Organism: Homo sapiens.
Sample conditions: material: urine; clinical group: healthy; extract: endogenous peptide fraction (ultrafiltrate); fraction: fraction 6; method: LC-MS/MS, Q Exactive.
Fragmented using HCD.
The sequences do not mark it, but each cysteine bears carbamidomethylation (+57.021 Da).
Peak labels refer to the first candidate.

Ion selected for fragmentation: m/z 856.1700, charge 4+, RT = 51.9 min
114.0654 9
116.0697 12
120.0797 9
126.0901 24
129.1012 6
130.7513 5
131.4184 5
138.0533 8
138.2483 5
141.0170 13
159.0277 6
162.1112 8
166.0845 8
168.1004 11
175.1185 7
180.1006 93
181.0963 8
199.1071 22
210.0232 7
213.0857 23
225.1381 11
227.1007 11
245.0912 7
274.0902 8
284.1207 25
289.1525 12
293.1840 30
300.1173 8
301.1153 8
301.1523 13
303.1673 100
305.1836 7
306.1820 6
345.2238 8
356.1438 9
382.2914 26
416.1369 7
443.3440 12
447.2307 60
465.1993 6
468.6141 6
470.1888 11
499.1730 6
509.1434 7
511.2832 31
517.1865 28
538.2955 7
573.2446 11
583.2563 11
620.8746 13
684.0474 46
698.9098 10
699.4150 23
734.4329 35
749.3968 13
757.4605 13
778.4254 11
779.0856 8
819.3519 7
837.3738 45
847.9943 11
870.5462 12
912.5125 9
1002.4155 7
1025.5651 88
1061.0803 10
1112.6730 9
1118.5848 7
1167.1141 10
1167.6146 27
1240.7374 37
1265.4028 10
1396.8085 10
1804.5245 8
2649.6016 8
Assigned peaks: {"y1 +R": 175.1185, "y3 +GI": 345.2238, "y7": 757.4605, "y8 +L": 870.5462, "y10 +EI": 1112.6730, "y12 +GA": 1240.7374, "y12++": 620.8746, "y14 +GV": 1396.8085, "y14++": 698.9098, "y15++ +A": 734.4329, "y17++ +NI": 847.9943, "y18++ +E": 912.5125, "y20++ +PE": 1025.5651, "y20+++": 684.0474, "y21++ +A": 1061.0803, "y22++ +D": 1118.5848, "y23++ +P": 1167.1141, "y23+++": 778.4254, "b3 +DGQ": 301.1153, "b4 +D": 416.1369, "b5 +T": 517.1865, "b10": 1002.4155, "b5-H2O": 499.1730, "internal-PDA": 284.1207, "internal-SPD": 300.1173, "internal-PEE": 356.1438, "internal-PEEN": 470.1888, "internal-PTSAES": 573.2446, "y23++ isotope": 1167.6146}
Best hit: DGQDTPTSAESPDAPEENIAGVGAEILNVAKGIR
Certainty: secure
Modified residues: none; Mass error: -4.0 ppm; Explained intensity: 39%; Bond coverage: 18 of 33; Protein: Collagen alpha-1(XVIII) chain (COL18A1, P39060); Protein's organism: Homo sapiens; Order not shown by the fragments: D1-Q3, P6-E10, P15-E16, N18-I19, G21-V22, G23-A24, E25-I26, N28-K31, G32-I33